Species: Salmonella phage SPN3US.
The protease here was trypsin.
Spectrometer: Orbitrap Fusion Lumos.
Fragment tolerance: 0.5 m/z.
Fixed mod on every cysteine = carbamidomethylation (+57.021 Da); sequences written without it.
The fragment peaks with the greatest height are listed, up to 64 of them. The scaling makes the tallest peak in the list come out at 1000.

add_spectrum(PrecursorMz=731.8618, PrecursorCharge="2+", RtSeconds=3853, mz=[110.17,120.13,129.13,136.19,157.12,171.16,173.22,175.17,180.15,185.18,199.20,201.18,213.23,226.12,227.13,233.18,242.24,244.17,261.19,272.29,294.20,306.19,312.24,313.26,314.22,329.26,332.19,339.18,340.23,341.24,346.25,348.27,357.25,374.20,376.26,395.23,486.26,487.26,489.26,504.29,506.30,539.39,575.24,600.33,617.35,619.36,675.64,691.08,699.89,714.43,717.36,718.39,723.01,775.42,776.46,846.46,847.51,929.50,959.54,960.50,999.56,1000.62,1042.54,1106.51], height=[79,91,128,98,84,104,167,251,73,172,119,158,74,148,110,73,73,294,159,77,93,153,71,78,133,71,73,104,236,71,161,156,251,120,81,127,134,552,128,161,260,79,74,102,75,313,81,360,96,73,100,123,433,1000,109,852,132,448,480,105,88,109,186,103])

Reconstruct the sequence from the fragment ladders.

From precursor m/z 731.8618 and charge 2+, the neutral mass comes to 1461.709 Da.

In the y series, reading runs from the C-terminus and begins at water plus a proton (19.018):
y1 175.17: +156.15 = R
y3 346.25: +171.08 = possibly G + N
y4 506.30: +160.05 = C(+57.02)
y5 619.36: +113.06 = L/I
y6 718.39: +99.03 = V
y7 775.42: +57.03 = G
y8 846.46: +71.04 = A
y9 959.54: +113.08 = L/I
y10 1106.51: +146.97 = tentatively F, or M(+15.99)
MH+ minus the last y ion: 356.21 = an open gap

b ions read from the N-terminal end; the starting point is a proton (1.007):
b2 244.17: +243.16 = possibly D + K/Q, or E + N, or G + W, or R + S
b3 357.25: +113.08 = L/I
b4 504.29: +147.04 = tentatively F, or M(+15.99)
b5 617.35: +113.06 = L/I

The steps fix [gap 243.16]L[gap 147.04]LAGVLC[gap 171.08]R, where a mass stands for residues that they leave open. L = Leu or Ile.

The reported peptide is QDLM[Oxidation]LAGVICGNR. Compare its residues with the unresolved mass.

Gap 243.16 -> QD (243.086)
Gap 147.04 -> M[Oxidation] (147.035)
Gap 171.08 -> GN (171.064)
Total: 1461.707 Da calculated, 1461.709 Da from the precursor.

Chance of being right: 0.99
Assigned peaks: 157.12 y1-H2O, 175.17 y1, 226.12 b2-H2O, 244.17 b2, 272.29 y2-NH3, 339.18 b3-H2O, 340.23 b3-NH3, 346.25 y3, 357.25 b3, 486.26 b4-H2O, 487.26 b4-NH3, 489.26 y4-NH3, 504.29 b4, 506.30 y4, 600.33 b5-NH3, 617.35 b5, 619.36 y5, 718.39 y6, 723.01 precursor-H2O 2+, 775.42 y7, 776.46 y7 isotope, 846.46 y8, 847.51 y8 isotope, 959.54 y9, 960.50 y9 isotope, 1106.51 y10